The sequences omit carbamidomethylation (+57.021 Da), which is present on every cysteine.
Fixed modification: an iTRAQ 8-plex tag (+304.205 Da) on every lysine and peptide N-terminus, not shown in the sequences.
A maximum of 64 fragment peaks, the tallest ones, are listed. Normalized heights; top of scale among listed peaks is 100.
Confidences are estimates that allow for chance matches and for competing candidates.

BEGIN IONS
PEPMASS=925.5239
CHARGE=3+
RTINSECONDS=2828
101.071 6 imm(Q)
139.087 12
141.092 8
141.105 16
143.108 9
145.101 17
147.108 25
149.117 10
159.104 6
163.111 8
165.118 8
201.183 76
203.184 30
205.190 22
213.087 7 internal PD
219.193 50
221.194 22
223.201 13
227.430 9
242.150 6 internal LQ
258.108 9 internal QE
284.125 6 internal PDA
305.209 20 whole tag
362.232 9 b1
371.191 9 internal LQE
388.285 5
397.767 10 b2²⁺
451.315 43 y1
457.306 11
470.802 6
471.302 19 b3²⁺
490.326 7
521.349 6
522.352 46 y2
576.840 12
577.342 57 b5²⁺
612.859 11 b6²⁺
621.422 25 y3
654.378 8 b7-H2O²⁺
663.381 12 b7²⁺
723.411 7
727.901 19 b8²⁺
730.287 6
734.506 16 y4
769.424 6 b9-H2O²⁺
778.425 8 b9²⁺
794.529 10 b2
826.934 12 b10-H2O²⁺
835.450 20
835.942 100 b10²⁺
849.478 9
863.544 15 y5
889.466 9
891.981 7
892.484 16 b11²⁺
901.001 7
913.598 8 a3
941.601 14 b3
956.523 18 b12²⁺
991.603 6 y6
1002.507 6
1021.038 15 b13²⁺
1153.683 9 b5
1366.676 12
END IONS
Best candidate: GKFPDATETDLQELVAK, probability 0.99
Calculated mass: 2773.5630 Da
Matched intensity: 55%
Observed mass: 2773.550 Da
Order not fixed by the main ion series: P4-D5

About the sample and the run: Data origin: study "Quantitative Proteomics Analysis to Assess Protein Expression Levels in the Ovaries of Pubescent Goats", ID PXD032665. Sample origin: Capra hircus. Conditions of this sample: strain: Anhui white goat; material: ovary; itraq mix: prepubertal and pubertal ovaries. The proteins underwent trypsin digestion. Data acquired on Q Exactive HF.